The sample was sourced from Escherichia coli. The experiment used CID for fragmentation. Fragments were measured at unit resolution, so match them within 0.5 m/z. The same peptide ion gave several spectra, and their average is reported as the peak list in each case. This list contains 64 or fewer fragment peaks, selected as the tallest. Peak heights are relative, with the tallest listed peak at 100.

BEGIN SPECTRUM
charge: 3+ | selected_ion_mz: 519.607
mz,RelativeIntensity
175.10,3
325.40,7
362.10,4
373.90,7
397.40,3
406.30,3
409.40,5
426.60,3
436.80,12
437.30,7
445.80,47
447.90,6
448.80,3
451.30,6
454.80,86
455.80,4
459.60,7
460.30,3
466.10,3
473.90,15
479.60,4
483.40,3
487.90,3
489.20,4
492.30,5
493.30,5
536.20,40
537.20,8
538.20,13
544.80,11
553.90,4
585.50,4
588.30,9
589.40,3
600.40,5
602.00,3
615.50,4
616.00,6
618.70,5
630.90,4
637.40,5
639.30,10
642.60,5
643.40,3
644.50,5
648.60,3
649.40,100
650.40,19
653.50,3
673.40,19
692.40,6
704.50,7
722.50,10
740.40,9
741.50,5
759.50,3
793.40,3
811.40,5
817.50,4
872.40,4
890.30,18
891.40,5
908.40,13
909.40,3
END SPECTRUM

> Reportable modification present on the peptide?
None to report.

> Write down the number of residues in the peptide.
14 residues.

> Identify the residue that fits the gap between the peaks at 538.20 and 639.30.
They sit 101.10 apart, and that matches threonine (T) (residue mass 101.05).

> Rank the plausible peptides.
HADIVLPATTSFER
Probability: 99%

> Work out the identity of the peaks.
175.10  y(1)
451.30  y(3)
538.20  y(4)
639.30  y(5)
740.40  y(6)
811.40  y(7)
406.30  y(7)^2+
908.40  y(8)
454.80  y(8)^2+
437.30  b(4)
536.20  b(5)
649.40  b(6)
817.50  b(8)
553.90  b(11)^2+
445.80  y(8)-H2O^2+
544.80  b(11)-H2O^2+
537.20  b(5) isotope
650.40  b(6) isotope
741.50  y(6) isotope
909.40  y(8) isotope

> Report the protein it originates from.
Biotin sulfoxide reductase (bisC, P20099), residues 464 to 477.

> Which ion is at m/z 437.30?
Assignment for m/z 437.30: b(4), i.e. the first 4 residues (HADI), charge 1+.

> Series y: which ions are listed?
y1, y3, y4, y5, y6, y7 and y8.